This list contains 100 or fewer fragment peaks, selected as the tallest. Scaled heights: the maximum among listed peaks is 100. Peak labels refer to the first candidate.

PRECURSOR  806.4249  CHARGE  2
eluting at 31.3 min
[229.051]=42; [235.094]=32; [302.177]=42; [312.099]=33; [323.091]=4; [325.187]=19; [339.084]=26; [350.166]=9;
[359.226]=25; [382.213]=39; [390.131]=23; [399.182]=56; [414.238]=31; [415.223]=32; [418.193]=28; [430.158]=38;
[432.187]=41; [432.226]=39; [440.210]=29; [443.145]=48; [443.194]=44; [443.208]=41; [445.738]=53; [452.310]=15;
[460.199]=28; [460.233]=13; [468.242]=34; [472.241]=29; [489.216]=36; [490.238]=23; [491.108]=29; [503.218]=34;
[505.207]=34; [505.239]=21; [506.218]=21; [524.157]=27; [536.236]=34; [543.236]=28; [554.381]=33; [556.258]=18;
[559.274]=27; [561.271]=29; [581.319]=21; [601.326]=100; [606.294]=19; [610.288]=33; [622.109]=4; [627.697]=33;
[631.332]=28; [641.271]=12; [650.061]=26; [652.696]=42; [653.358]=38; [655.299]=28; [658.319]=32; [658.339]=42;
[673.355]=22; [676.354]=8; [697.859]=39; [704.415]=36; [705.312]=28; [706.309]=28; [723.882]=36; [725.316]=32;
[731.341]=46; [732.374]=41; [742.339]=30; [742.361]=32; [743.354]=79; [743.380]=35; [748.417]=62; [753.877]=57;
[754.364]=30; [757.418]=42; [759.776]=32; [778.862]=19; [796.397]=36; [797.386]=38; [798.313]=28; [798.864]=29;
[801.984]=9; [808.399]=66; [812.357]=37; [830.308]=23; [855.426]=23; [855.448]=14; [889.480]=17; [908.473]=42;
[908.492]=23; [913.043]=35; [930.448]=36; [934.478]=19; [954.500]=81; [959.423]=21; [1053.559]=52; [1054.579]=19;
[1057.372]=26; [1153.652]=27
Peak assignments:
ion	m/z
y3	350.166
y7	742.361
y8	855.426
y9	954.500
y10	1053.559
b5	460.199
b6	559.274
b7	658.339
b8	757.418
y5-18	556.258
Candidate: LSSGDVVVIPASHPFS
Probability correct: 85%
Alternatives: none
PTMs: none
Elemental formula: C73H114N18O23
Calculated monoisotopic mass: 1610.8304 Da
Share of listed intensity explained: 11%
Bonds covered: 6 of 15
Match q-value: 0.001
Peptide ends: one end was not made by the enzyme
Stretches of unproven order: L1-D5, P10-H13, P14-S16

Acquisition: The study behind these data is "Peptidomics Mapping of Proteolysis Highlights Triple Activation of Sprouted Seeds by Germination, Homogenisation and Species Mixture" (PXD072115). Instrument | timsTOF Pro.